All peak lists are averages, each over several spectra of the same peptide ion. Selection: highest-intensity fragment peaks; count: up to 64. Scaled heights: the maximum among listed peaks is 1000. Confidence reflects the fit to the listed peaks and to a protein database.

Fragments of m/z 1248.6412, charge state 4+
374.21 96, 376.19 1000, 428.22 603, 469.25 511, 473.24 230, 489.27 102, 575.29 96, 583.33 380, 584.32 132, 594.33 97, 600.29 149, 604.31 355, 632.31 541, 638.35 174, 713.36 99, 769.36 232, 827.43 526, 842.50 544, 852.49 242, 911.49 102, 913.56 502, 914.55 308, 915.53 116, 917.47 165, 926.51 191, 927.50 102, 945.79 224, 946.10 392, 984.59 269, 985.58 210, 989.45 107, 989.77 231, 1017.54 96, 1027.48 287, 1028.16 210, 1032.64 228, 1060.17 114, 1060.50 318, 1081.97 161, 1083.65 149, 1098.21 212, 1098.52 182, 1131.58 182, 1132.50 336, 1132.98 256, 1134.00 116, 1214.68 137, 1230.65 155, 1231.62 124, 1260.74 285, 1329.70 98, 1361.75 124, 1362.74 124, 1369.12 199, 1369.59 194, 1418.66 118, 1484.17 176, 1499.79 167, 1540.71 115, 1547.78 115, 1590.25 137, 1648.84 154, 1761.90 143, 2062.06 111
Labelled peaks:
842.50: y8
913.56: y9 +A
984.59: y10 +A
1083.65: y11 +V
1214.68: y12 +M
1361.75: y13 +F
1081.97: b19(2+)
1132.50: b20(2+) +T
945.79: b25(3+)
989.45: b26(3+) +M
1060.17: b28(3+) +LV
914.55: y9 M+1
989.77: b26(3+) M+1
1060.50: b28(3+) M+1
1362.74: y13 M+1
Top hit: AMHLNENLDDNGEMHDINVTPFIDVMLVLLIIFMVAAPLATVDVK, high, 90%
PTMs: none
Protein: Biopolymer transport protein ExbD (exbD, P0ABV2)

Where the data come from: Source organism: Escherichia coli. Fragmentation method: HCD.